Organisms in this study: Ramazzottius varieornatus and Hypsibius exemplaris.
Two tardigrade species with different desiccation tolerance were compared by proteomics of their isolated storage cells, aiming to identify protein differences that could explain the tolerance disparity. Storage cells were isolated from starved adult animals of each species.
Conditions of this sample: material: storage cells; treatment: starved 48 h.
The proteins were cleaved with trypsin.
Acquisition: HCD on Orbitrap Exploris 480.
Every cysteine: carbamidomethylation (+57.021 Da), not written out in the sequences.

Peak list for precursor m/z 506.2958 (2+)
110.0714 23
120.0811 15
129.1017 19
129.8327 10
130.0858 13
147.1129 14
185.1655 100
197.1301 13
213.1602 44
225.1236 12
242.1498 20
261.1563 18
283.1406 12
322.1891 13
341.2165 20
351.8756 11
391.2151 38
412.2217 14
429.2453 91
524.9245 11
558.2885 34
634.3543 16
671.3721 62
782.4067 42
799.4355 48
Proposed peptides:
#1 VLQLEPANK - 0.99
Formula: C45H78N12O14; Calculated mass: 1010.5760 Da; Explained intensity: 83%; Bond coverage: 6 of 8; Protein: peptidylprolyl isomerase (BV898_17532, A0A9X6NHF2); Location: 378-386; Organism: Hypsibius exemplaris
Ion assignments:
- 129.1017: y1-18
- 130.0858: y1-17
- 147.1129: y1
- 185.1655: a2
- 213.1602: b2
- 242.1498: internal LQ
- 261.1563: y2
- 283.1406: internal PAN
- 341.2165: b3
- 391.2151: y7-18^2
- 412.2217: y4-17
- 429.2453: y4
- 558.2885: y5
- 671.3721: y6
- 782.4067: y7-17
- 799.4355: y7